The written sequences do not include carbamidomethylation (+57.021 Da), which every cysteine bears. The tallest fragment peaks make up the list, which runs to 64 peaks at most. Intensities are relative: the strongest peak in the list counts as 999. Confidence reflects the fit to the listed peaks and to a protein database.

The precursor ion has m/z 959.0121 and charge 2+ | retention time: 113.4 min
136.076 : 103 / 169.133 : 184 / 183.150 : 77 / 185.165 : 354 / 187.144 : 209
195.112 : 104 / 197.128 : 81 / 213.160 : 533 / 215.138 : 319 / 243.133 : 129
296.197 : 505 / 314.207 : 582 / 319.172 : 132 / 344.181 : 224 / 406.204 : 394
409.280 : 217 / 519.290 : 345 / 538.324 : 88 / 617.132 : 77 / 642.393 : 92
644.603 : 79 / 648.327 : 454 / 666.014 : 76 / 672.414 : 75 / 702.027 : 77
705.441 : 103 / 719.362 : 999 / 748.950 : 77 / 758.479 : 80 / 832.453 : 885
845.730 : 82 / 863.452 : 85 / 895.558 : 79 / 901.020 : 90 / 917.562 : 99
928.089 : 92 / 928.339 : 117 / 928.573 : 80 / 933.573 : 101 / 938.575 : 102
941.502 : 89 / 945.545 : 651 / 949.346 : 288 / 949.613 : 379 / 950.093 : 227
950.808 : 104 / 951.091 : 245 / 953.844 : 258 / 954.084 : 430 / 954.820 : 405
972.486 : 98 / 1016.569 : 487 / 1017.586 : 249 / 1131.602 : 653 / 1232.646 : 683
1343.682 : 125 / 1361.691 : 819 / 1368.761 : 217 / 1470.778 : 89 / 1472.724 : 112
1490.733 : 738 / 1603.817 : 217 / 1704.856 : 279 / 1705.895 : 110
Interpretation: VLTLEETDALLAELSSGR
Confidence: 0.99
Chemical formula: C82H141N21O31; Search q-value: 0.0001; Protein: threonine--tRNA ligase (GL50803_0013998, A8BSG2); Organism: Giardia intestinalis; Measured neutral mass: 1916.010 Da; Order not fixed by the main ion series: V1-L2, S16-R18
Peak labels: a2 (185.165) | LT-CO internal (187.144) | LT-H2O internal (197.128) | b2 (213.160) | LT internal (215.138) | LE internal (243.133) | b3-H2O (296.197) | b3 (314.207) | y3 (319.172) | TLE internal (344.181) | y4 (406.204) | b4-H2O (409.280) | y5 (519.290) | b5-H2O (538.324) | y6 (648.327) | y7 (719.362) | y8 (832.453) | y9 (945.545) | b9 (972.486) | y10 (1016.569) | y11 (1131.602) | y12 (1232.646) | y13-H2O (1343.682) | y13 (1361.691) | y14-H2O (1472.724) | y14 (1490.733) | y15 (1603.817) | y16 (1704.856)

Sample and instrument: The sample material stems from Giardia lamblia ATCC 50803. Sample conditions: material: trophozoite cells; medium: TYI-S-33; strain: WB-C6; genotype: parental, metronidazole sensitive. Digestion was done with trypsin. Instrument = Q Exactive Plus; fragmentation = HCD.